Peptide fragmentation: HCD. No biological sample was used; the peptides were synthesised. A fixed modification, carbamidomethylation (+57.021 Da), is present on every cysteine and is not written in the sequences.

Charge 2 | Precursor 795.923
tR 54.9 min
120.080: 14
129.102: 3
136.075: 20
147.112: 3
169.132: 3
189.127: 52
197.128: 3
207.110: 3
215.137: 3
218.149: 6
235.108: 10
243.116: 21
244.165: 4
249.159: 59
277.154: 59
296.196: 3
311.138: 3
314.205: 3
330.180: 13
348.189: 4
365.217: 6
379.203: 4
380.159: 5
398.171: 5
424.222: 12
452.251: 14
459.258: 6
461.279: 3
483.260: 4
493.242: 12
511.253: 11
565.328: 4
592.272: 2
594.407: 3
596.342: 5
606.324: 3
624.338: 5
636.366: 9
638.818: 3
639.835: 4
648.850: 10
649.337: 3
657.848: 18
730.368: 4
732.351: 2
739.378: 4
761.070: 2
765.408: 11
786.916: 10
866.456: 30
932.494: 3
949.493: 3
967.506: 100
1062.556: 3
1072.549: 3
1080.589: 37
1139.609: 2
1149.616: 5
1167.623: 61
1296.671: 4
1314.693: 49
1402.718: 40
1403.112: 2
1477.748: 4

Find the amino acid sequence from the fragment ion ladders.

Neutral mass 1589.831 Da (precursor m/z 795.923, 2+).

Beginning at water plus a proton (19.018), read the y ions from the C-terminus:
y1 147.112: +128.094 = K
y2 218.149: +71.037 = A
y3 365.217: +147.068 = F
y4 452.251: +87.034 = S
y5 565.328: +113.077 = L/I
y6 636.366: +71.038 = A
y7 765.408: +129.042 = E
y8 866.456: +101.048 = T
y9 967.506: +101.050 = T
y10 1080.589: +113.083 = L/I
y11 1167.623: +87.034 = S
y12 1314.693: +147.070 = F
y13 1477.748: +163.055 = Y
Delta (MH+ - last y): 113.09 = L/I

Here is the b series, read from the N-terminus and starting from a proton (1.007):
b2 277.154: +276.147 = a gap that could be L/I + Y
b3 424.222: +147.068 = F
b4 511.253: +87.031 = S
b5 624.338: +113.085 = L/I

The matching sequence is LYFSLTTEALSFAK, which has a calculated mass of 1589.834 Da. Note that the steps do not separate L from I.

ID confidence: secure, 99%
Peak identities: {"147.112": "y1", "218.149": "y2", "365.217": "y3", "452.251": "y4", "565.328": "y5", "636.366": "y6", "765.408": "y7", "866.456": "y8", "967.506": "y9", "1080.589": "y10", "1167.623": "y11", "1314.693": "y12", "657.848": "y12++", "1477.748": "y13", "739.378": "y13++", "277.154": "b2", "424.222": "b3", "511.253": "b4", "624.338": "b5", "129.102": "y1-H2O", "348.189": "y3-NH3", "949.493": "y9-H2O", "1149.616": "y11-H2O", "1296.671": "y12-H2O", "648.850": "y12-H2O++", "649.337": "y12-NH3++", "730.368": "y13-H2O++", "493.242": "b4-H2O", "606.324": "b5-H2O", "249.159": "a2", "483.260": "a4", "596.342": "a5", "786.916": "p-H2O++", "197.128": "int(LT-H2O)", "207.110": "int(FS-CO)", "215.137": "int(LT)", "235.108": "int(FS)", "311.138": "int(YF)", "380.159": "int(YFS-H2O)", "398.171": "int(YFS)", "120.080": "F immonium", "136.075": "Y immonium"}